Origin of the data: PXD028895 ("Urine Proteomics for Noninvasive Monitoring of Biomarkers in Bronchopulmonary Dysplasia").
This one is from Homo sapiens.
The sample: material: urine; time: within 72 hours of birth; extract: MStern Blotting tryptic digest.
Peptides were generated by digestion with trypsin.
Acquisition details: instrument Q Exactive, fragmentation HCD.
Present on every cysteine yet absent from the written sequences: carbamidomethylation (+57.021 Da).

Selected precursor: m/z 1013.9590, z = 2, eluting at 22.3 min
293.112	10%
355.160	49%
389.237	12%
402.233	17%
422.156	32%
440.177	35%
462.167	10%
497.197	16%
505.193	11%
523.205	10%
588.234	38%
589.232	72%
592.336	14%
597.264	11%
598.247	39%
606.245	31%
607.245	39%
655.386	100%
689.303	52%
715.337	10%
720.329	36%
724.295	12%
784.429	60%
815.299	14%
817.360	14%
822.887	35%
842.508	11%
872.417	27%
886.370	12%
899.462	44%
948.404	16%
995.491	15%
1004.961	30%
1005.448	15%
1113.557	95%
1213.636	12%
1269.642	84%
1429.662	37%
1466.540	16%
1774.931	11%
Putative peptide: [-17.0265]-QGDVGGTCGVVDDEPRPTGK (confidence 99%)
Mods: cyclisation to pyroglutamate on the N-terminus
Molecular formula: C82H131N25O33S
Mass error: -1.3 ppm
Bonds covered: 12 of 19
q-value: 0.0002
Protein: A disintegrin and metalloproteinase with thrombospondin motifs 1 (ADAMTS1, Q9UHI8)
Organism: Homo sapiens
Order not fixed by the main ion series: Q1-D3, V11-D12, P15-R16, P17-K20
Peak identities: 402.233: y4 | 655.386: y6 | 784.429: y7 | 899.462: y8 | 1113.557: y10 | 1269.642: y12 | 1429.662: y13 | 715.337: y13(2+) | 822.887: y16(2+) | 872.417: y17(2+) | 440.177: b5 | 497.197: b6 | 598.247: b7 | 815.299: b9 | 1004.961: precursor-18(2+) | 1005.448: precursor-17(2+)
Likely interfering peptide: SCVDVNECDMGAPCEQR (2+, m/z 1013.89): 462.167: b4 | 689.303: y5 | 817.360: y7 | 948.404: y8 | 1466.540: y12